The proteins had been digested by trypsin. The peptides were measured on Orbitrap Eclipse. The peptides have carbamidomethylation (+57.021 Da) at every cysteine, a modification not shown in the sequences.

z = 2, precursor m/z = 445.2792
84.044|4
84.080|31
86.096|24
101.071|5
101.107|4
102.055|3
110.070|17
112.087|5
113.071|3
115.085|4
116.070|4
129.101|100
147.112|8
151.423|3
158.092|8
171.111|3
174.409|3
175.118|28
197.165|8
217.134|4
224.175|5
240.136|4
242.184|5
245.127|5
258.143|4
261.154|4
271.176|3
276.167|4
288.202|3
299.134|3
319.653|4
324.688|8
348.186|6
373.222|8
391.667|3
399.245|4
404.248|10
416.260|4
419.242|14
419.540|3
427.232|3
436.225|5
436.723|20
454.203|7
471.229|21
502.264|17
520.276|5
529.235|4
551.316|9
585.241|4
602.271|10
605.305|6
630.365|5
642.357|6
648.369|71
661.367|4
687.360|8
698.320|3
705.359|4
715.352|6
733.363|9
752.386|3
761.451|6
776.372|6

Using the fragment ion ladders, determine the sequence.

From precursor m/z 445.2792 and charge 2+, the neutral mass comes to 888.544 Da.

Start at 19.018 (water plus a proton) and follow the y series from the C-terminus:
y1 147.112: +128.094 = K
y3 404.248: +257.136 = a gap that may be A + W, or E + K, or R + T (this step gives no order)
y4 551.316: +147.068 = F
y5 648.369: +97.053 = P
y6 761.451: +113.082 = L/I
What remains between the final y ion and the whole peptide (MH+)? 128.10 = K

Combined: KLPF[257.136 Da]K. These steps give only the mass of each gap. Each L may be isoleucine.

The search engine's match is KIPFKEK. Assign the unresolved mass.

257.136 Da is KE, whose residues add up to 257.138.
The whole peptide comes to 888.543 Da, against 888.544 measured.

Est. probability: 95%
Ion assignments: 84.044 immonium E-H2O, 84.080 immonium K-NH3, 86.096 immonium L/I, 101.107 a1, 102.055 immonium E, 129.101 y1-H2O, 147.112 y1, 224.175 b2-H2O, 242.184 b2, 258.143 y2-H2O, 324.688 y5^2+, 373.222 int. PFK, 404.248 y3, 502.264 int. PFKE, 551.316 y4, 630.365 y5-H2O, 648.369 y5, 761.451 y6